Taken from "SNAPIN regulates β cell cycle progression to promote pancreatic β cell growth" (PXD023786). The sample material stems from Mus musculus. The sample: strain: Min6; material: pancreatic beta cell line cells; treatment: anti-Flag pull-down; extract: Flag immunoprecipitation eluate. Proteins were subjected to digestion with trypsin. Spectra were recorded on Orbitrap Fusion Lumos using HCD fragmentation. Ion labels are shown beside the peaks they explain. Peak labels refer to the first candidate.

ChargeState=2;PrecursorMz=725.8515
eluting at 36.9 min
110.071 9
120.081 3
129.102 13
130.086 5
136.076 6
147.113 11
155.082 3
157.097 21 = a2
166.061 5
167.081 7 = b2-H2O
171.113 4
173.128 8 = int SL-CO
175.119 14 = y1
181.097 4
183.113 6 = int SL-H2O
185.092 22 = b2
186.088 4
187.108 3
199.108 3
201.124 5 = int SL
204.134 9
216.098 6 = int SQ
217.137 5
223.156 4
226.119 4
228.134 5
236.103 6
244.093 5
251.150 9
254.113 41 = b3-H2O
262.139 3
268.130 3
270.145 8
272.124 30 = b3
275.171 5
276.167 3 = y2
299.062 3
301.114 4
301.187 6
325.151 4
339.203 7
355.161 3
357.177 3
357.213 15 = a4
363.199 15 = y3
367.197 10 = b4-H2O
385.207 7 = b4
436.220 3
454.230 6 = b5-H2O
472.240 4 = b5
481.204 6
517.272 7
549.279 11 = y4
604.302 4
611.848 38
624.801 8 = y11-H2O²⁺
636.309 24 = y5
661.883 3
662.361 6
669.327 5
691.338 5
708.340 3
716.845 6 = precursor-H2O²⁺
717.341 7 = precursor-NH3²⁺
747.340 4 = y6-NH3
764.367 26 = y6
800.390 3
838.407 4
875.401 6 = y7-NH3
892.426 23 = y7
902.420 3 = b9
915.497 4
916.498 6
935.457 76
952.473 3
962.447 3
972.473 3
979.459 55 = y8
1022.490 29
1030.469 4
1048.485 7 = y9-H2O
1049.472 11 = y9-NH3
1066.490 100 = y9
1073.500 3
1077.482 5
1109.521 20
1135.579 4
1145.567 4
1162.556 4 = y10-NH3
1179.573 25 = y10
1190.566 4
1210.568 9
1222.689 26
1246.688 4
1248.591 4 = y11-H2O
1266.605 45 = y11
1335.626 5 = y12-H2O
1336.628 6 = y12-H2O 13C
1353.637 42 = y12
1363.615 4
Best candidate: PSSLSSQQSWSTR [0.99]
Formula: C60H95N19O23
Precursor mass error: +2.5 ppm
Cleavages seen: 12 of 12
Protein match: LIM domain only 7 (Lmo7, A0AAQ4VMW3)
Taxon: Mus musculus
Precursor neutral mass: 1449.688 Da
Stretches of unproven order: none